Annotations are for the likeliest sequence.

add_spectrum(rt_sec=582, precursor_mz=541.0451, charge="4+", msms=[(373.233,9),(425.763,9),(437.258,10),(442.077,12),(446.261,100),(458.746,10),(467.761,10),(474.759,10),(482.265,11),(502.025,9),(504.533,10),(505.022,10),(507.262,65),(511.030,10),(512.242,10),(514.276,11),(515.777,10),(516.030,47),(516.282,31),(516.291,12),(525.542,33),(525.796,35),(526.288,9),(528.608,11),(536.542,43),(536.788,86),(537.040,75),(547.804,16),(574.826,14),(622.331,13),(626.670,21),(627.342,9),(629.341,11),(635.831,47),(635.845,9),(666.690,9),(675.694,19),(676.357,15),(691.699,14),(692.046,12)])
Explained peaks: 622.331 is y5 | 446.261 is y7^2 | 574.826 is y9^2 | 514.276 is b5 | 507.262 is b9^2 | 635.831 is b11^2 | 437.258 is y7-18^2 | 536.542 is precursor-18^4 | 536.788 is precursor-17^4 | 537.040 is precursor-17^4 13C
Best candidate: ASQARLRDDKELRQRAFT (possible, 60%)
Observed mass: 2160.151 Da

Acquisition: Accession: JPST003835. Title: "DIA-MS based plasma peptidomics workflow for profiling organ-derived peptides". Taxon: Mus musculus. Experimental condition: material: kidney; extract: endogenous peptide extract. No protease was used to prepare these peptides. Mass spectrometer used: timsTOF HT.